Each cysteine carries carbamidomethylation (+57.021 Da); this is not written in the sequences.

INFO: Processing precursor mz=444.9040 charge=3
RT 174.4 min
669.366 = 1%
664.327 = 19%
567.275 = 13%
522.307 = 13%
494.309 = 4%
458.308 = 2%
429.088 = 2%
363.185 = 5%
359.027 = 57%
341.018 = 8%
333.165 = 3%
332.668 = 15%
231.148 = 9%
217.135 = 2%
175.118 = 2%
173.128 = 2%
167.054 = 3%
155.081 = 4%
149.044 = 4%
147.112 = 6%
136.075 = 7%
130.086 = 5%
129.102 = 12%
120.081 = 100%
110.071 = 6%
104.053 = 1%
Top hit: KVFFFPGFTDK
Certainty: very high
Mods: none; Elemental formula: C68H93N13O15; Mass error: -0.9 ppm; Intensity explained: 64%; Bond coverage: 5 of 10; Protein's organism: Pseudomonas putida
Matched peaks:
mz,ion
120.081,immonium F
664.327,y6
332.668,y6(2+)
567.275,y5
522.307,b4
129.102,y1-H2O
147.112,y1
130.086,y1-NH3
363.185,y3
155.081,internal PG
494.309,a4
669.366,b5

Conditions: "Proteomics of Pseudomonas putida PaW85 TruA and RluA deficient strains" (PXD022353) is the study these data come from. organism=Pseudomonas putida KT2440. Experimental condition: strain: PaW85 (KT2440 isogenic); material: whole cells; genotype: rluA deletion; medium: M9 glucose + casamino acids; time: mid-log phase. For digestion, trypsin was used. The instrument in this experiment was LTQ Orbitrap XL.